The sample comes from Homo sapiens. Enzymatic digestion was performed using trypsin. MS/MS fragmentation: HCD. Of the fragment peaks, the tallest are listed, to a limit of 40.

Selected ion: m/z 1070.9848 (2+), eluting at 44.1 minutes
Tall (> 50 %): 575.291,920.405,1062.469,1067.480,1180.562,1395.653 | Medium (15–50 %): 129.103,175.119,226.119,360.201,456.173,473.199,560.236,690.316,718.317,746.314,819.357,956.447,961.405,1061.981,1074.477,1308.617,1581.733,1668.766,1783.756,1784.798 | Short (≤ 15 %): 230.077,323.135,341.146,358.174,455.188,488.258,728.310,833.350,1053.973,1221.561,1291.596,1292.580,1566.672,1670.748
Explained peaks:
m/z 175.119: y1
m/z 230.077: b2
m/z 341.146: b3-NH3
m/z 358.174: b3
m/z 360.201: y3
m/z 455.188: b4-H2O
m/z 456.173: b4-NH3
m/z 473.199: b4
m/z 488.258: y4
m/z 560.236: b5
m/z 575.291: y5
m/z 690.316: y6
m/z 718.317: a6
m/z 728.310: b6-H2O
m/z 746.314: b6
m/z 819.357: y7
m/z 833.350: b7
m/z 920.405: y8
m/z 956.447: y16++
m/z 961.405: b8
m/z 1061.981: precursor-H2O++
m/z 1062.469: precursor-NH3++
m/z 1067.480: y9
m/z 1074.477: b9
m/z 1180.562: y10
m/z 1221.561: b10
m/z 1291.596: y11-NH3
m/z 1308.617: y11
m/z 1395.653: y12
m/z 1566.672: b13
m/z 1581.733: y13
m/z 1668.766: y14
Best candidate: NDKDSWSQLFTEDSQGQR (99%)
Modified residues: none | Elemental formula: C89H133N27O35 | Calculated mass: 2139.9457 Da | Source protein: Aurora kinase A- and ninein-interacting protein (AUNIP, Q9H7T9) | Location: 279-296 | Protein's organism: Homo sapiens | Order taken from the database: N1-D2, G16-Q17